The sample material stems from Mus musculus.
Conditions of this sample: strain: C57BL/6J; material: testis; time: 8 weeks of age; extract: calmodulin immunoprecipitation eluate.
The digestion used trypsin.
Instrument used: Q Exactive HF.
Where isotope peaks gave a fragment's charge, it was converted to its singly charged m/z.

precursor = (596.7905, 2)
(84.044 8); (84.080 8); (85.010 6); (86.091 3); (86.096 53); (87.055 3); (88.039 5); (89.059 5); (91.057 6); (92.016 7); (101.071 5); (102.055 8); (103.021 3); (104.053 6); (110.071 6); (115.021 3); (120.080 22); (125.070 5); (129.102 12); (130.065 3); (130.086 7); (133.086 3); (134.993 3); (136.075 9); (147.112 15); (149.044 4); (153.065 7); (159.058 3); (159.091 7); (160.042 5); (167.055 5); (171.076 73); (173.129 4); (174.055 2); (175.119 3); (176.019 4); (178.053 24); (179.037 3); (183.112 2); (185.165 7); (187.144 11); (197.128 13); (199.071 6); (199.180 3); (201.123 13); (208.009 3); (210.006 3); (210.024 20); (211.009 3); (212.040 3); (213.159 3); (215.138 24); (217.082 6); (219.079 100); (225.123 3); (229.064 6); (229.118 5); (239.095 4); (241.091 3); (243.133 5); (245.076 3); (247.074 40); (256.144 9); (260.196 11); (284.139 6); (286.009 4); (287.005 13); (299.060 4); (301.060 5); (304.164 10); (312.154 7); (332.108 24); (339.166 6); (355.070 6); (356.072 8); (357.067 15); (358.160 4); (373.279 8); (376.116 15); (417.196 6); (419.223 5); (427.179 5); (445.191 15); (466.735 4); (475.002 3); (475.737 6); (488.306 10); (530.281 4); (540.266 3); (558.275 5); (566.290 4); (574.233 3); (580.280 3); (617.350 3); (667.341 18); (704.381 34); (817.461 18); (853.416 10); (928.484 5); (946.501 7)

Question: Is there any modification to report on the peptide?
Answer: The answer is no.

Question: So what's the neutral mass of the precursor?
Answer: 1191.566 Da [(m/z − 1.00728) × 2].

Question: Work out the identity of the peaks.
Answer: y1 +K = 147.112, y2 +L = 260.196, y3 +L = 373.279, y4 +D = 488.306, y5 +E = 617.350, y6 +S = 704.381, y7 +I = 817.461, y8 +E = 946.501, b2 +DM = 247.074, b3 +E = 376.116, y1-H2O = 129.102, y1-NH3 = 130.086, b2-H2O = 229.064, a1 = 88.039, a2 = 219.079, SED internal = 332.108, EDL internal = 358.160, ISED internal = 445.191, imm. E-H2O = 84.044, imm. K-NH3 = 84.080, imm. L/I = 86.096, imm. E = 102.055, imm. M = 104.053

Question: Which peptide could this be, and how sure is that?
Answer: DMEISEDLLK (firm)

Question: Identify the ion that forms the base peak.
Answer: The m/z 219.079 peak is a2, meaning the first 2 residues (DM), charge 1+, minus CO.